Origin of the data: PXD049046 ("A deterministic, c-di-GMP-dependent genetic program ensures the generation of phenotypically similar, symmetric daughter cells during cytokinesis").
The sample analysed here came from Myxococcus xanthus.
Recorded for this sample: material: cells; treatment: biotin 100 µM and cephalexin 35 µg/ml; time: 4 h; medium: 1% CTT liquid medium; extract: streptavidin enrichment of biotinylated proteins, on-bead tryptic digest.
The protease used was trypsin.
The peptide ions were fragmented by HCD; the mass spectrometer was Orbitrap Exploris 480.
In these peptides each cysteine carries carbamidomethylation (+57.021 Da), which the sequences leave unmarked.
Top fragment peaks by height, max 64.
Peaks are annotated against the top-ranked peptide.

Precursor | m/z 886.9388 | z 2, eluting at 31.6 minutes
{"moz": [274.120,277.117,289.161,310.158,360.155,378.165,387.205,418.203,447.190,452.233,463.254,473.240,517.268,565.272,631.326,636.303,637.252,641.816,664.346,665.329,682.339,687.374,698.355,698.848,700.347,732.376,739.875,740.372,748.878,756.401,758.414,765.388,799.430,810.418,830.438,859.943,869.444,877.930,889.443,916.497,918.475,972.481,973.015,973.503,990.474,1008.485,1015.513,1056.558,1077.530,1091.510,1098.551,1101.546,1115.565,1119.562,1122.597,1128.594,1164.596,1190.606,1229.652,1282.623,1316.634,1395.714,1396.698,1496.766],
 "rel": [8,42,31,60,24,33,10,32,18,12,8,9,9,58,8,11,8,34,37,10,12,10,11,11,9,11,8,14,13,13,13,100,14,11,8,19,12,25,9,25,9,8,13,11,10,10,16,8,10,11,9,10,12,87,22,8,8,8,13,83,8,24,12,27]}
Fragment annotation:
  277.117 b2
  289.161 y2
  360.155 b3-H2O
  378.165 b3
  418.203 y3
  473.240 b4-H2O
  565.272 y4
  631.326 internal-LYK(+226.08)
  636.303 b5-H2O
  641.816 y8(2+)
  664.346 y5
  698.355 y9(2+)
  732.376 internal-TLYK(+226.08)
  739.875 y10-H2O(2+)
  740.372 y10-NH3(2+)
  748.878 y10(2+)
  765.388 y6
  877.930 prec-H2O(2+)
  990.474 b6-H2O
  1008.485 b6
  1091.510 b7-H2O
  1101.546 y7-H2O
  1119.562 y7
  1282.623 y8
  1395.714 y9
  1496.766 y10
Proposed peptides:
* FETLYK(+226.08)TVFENR - 90%
PTMs: biotinylation on K6
Formula: C82H121N19O23S
Monoisotopic mass: 1771.8603 Da
Mass error: +1.5 ppm
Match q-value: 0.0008
Residues the ladder does not order: F1-E2, N11-R12